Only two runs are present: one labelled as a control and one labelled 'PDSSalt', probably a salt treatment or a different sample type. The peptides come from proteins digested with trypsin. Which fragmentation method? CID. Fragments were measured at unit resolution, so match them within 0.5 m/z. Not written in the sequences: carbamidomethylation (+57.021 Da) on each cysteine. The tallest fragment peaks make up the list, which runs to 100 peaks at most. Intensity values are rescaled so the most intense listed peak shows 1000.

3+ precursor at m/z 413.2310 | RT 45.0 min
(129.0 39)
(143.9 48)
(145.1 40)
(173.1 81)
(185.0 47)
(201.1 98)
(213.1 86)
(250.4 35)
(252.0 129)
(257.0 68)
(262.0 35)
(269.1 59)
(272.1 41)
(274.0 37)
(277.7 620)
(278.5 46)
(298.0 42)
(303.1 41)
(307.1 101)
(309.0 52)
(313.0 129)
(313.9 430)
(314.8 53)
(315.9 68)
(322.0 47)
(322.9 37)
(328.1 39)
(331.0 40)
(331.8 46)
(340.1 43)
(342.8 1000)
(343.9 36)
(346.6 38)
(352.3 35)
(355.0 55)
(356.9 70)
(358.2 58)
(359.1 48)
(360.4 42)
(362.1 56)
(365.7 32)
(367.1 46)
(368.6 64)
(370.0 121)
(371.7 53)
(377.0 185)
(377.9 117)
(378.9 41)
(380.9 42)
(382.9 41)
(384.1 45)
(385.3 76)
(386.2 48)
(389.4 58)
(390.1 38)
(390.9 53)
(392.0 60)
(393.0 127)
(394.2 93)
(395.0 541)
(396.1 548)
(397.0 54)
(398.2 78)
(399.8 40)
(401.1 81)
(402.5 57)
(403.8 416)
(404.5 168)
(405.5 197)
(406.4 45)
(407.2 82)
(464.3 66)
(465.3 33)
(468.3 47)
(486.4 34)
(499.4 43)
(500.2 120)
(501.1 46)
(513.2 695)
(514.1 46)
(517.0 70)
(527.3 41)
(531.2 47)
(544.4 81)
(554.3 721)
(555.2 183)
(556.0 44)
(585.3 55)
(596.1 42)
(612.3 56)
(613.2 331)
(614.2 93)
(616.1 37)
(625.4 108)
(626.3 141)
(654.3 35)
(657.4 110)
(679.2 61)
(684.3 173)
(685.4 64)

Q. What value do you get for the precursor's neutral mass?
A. The m/z less the proton mass (1.00728), all multiplied by 3, is 1236.671 Da.

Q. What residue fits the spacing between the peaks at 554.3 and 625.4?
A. Peak-to-peak difference 71.1; matches alanine (A), residue mass 71.0.

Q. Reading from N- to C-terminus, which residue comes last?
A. Residue: lysine (K).

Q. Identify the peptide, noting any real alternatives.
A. DGEVVLAPVNPK
Match confidence: confident
Competing matches: none

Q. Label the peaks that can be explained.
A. 554.3 -> y5, 277.7 -> y5^2, 625.4 -> y6, 370.0 -> y7^2, 173.1 -> b2, 401.1 -> b4, 500.2 -> b5, 613.2 -> b6, 307.1 -> b6^2, 684.3 -> b7, 342.8 -> b7^2, 407.2 -> precursor-H2O^3, 501.1 -> b5 isotope, 555.2 -> y5 isotope, 614.2 -> b6 isotope, 685.4 -> b7 isotope

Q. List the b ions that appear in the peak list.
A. b2, b4, b5, b6 and b7.